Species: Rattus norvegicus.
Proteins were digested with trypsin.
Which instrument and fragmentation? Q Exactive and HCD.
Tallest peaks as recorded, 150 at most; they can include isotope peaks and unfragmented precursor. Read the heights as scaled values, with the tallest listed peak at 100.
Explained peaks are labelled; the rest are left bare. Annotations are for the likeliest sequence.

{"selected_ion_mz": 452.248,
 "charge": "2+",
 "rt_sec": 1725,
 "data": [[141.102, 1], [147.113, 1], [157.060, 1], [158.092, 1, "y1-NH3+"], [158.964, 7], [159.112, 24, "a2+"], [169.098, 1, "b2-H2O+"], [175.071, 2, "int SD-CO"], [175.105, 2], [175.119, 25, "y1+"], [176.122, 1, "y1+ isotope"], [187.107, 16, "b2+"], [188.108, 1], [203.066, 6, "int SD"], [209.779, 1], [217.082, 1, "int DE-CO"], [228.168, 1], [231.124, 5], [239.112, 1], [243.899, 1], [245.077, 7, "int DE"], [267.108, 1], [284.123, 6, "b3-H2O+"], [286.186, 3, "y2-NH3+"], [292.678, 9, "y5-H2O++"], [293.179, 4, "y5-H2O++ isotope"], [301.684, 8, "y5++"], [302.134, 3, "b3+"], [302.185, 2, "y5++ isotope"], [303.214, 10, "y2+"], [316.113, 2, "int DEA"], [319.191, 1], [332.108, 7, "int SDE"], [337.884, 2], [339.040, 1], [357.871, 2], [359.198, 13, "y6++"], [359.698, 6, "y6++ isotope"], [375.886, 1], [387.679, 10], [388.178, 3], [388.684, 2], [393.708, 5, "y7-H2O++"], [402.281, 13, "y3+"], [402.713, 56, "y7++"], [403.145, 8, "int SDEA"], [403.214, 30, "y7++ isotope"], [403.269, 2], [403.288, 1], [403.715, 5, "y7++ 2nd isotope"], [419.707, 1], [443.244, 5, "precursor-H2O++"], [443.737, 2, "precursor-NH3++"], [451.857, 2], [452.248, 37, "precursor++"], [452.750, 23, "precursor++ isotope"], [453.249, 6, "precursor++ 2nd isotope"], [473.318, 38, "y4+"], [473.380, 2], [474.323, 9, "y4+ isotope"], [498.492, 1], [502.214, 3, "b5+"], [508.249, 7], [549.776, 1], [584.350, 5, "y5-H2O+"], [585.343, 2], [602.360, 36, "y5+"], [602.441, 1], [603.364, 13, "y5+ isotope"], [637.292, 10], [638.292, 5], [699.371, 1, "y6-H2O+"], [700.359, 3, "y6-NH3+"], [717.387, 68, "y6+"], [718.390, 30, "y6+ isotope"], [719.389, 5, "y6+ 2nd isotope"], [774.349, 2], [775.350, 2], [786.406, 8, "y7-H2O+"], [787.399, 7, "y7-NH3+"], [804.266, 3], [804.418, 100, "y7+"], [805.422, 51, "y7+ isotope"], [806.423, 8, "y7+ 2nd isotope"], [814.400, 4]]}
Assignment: VSDEAVKR
Probability correct: 99%
Modifications: none | Explained intensity: 89% | Backbone bonds with an ion: 7 of 7 | Source protein: Protein phosphatase 1B (Ppm1b, P35815) | Location: 301-308 | Observed mass: 902.481 Da